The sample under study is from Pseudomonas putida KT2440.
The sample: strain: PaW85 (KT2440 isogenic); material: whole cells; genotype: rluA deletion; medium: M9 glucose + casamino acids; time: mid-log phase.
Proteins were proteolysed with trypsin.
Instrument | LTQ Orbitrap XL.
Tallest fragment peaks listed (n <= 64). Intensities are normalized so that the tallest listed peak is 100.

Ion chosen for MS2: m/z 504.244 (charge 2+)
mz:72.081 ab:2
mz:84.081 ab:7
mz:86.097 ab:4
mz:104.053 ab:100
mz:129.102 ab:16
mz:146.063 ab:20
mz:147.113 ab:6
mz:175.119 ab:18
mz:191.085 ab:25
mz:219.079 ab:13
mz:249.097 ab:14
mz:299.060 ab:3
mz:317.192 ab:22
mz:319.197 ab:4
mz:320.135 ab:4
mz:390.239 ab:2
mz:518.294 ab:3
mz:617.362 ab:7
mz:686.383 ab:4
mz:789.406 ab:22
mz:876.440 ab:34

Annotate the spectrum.
147.113,y1 +K
319.197,y3 +TA
390.239,y4 +A
518.294,y5 +Q
617.362,y6 +V
789.406,y8 +GD
876.440,y9 +S
219.079,b2 +MS
129.102,y1-H2O
191.085,a2
72.081,imm(V)
84.081,imm(K-NH3)
104.053,imm(M)

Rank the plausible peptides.
MSGDVQATAK (very high)

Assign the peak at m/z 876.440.
The signal at m/z 876.440 is annotated y9: the last 9 residues (SGDVQATAK), charge 1+.